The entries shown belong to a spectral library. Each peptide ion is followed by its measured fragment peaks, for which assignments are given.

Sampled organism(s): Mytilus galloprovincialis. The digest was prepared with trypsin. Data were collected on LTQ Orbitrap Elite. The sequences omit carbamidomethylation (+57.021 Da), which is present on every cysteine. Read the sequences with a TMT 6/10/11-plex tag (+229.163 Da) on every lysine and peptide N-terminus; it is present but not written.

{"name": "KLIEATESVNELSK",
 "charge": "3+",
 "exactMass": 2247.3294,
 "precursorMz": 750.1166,
 "peaks": [[1880.485, 0.05], [1768.232, 0.06], [1728.718, 0.04], [1637.472, 0.05], [1458.842, 0.04], [1395.876, 0.04], [1330.800, 0.06, "b8"], [1304.599, 0.14], [1302.797, 0.06, "a8"], [1294.179, 0.04], [1262.574, 0.04], [1244.772, 0.07], [1238.692, 0.05], [1226.773, 0.04], [1215.768, 0.07], [1170.076, 0.04], [1156.659, 0.04], [1117.601, 0.06, "y8-NH3"], [1114.731, 0.03, "b6"], [1026.735, 0.04], [1013.676, 0.13, "b5"], [1005.586, 0.17, "y7"], [985.684, 0.04, "a5"], [942.647, 0.14, "b4"], [929.815, 0.03], [918.545, 0.06, "y6"], [883.422, 0.05], [830.445, 0.10], [819.476, 0.42, "y5"], [813.599, 0.13, "b3"], [804.410, 0.09], [789.471, 0.04], [732.451, 0.06], [705.438, 0.19, "y4"], [700.513, 0.06, "b2"], [696.913, 0.04], [687.425, 0.05, "y4-H2O"], [673.374, 0.12], [672.524, 0.04, "a2"], [622.388, 0.04, "b7^2"], [587.430, 0.08, "b1"], [584.378, 0.08], [576.391, 0.27, "y3"], [560.327, 0.08], [544.330, 0.04], [472.297, 0.08], [463.308, 0.36, "y2"], [447.312, 0.04], [376.276, 0.30, "y1"], [261.269, 0.82], [259.274, 0.43], [257.269, 0.06], [257.256, 0.60], [255.261, 0.65], [255.249, 0.07], [253.255, 0.09], [253.242, 0.76], [251.248, 1.00], [230.170, 0.42, "intact tag"], [216.098, 0.05], [159.114, 0.05], [136.076, 0.06], [120.081, 0.05], [110.071, 0.09]]}
Match probability: 0.99

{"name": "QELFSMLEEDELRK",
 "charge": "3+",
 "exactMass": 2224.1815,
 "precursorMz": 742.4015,
 "peaks": [[1910.912, 0.08], [1740.881, 0.08], [1738.899, 0.09, "y12"], [1693.791, 0.08, "b12"], [1625.833, 0.24, "y11"], [1606.830, 0.07], [1513.827, 0.06], [1478.769, 0.42, "y10"], [1451.670, 0.08, "b10"], [1391.728, 0.15, "y9"], [1272.428, 0.06], [1261.128, 0.06], [1260.685, 0.15, "y8"], [1254.710, 0.06], [1237.421, 0.05], [1147.601, 0.09, "y7"], [1141.606, 0.05], [1130.576, 0.15, "y7-NH3"], [1087.588, 0.06], [1078.571, 0.07, "b7"], [1009.639, 0.05], [965.494, 0.27, "b6"], [923.483, 0.05], [889.524, 0.10, "y5"], [872.500, 0.08, "y5-NH3"], [867.113, 0.05], [834.453, 0.43, "b5"], [816.437, 0.10, "b5-H2O"], [813.476, 0.05], [774.496, 0.10, "y4"], [764.455, 0.05], [757.475, 0.06, "y4-NH3"], [747.420, 0.19, "b4"], [669.483, 0.18], [645.456, 0.06, "y3"], [628.431, 0.07, "y3-NH3"], [626.440, 0.35], [600.352, 0.26, "b3"], [582.336, 0.04, "b3-H2O"], [569.367, 0.05], [527.373, 0.65], [515.347, 0.06, "y2-NH3"], [499.376, 0.06], [487.270, 0.26, "b2"], [459.274, 0.08, "a2"], [414.290, 0.73], [396.890, 0.05], [386.295, 0.22], [376.276, 0.18, "y1"], [358.227, 0.12, "b1"], [330.232, 0.09, "a1"], [301.206, 0.59], [273.211, 0.17], [261.268, 0.91], [259.273, 0.52], [257.266, 0.08], [257.254, 0.75], [255.260, 0.86], [251.247, 1.00], [230.169, 0.68, "intact tag"], [188.159, 0.12], [120.080, 0.11, "imm F"], [104.052, 0.06, "imm M"], [102.054, 0.06, "imm E"]]}
Match probability: 0.99

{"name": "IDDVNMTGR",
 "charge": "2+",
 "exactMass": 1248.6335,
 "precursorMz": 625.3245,
 "peaks": [[1139.634, 0.06], [1094.514, 0.24], [1093.606, 0.15], [1092.513, 0.86], [1091.608, 0.07], [1091.514, 0.20], [1074.496, 0.18], [1020.480, 0.14], [943.850, 0.06], [907.392, 0.23, "y8"], [889.474, 0.11], [829.007, 0.07], [828.700, 0.05], [792.369, 0.19, "y7"], [789.635, 0.05], [786.420, 0.66, "b5"], [759.036, 0.05], [758.426, 0.09, "a5"], [695.797, 0.06], [682.621, 0.07], [677.340, 0.38, "y6"], [672.375, 0.22, "b4"], [644.347, 0.11], [613.261, 0.05], [604.291, 0.05], [578.274, 0.06, "y5"], [573.308, 0.41, "b3"], [561.245, 0.07, "y5-NH3"], [494.467, 0.04], [472.293, 0.05], [458.283, 0.07, "b2"], [452.941, 0.05], [447.305, 0.04], [435.404, 0.04], [416.236, 0.07], [388.739, 0.04], [376.276, 0.13], [330.130, 0.06, "internal DDV"], [316.162, 0.05, "y3-NH3"], [315.260, 0.04, "a1"], [261.268, 0.89], [257.255, 0.75], [255.261, 0.68], [251.248, 1.00], [245.811, 0.04], [245.656, 0.04], [235.693, 0.04], [234.082, 0.04], [232.141, 0.05, "y2"], [231.695, 0.04], [230.170, 0.52, "intact tag"], [227.602, 0.04], [215.114, 0.04, "y2-NH3"], [201.395, 0.04], [188.160, 0.04], [186.153, 0.06], [175.157, 0.05], [175.119, 0.24, "y1"], [159.077, 0.05], [158.961, 0.04], [158.093, 0.10, "y1-NH3"], [136.076, 0.10], [110.071, 0.06], [104.053, 0.06, "imm M"]]}
Match probability: 0.99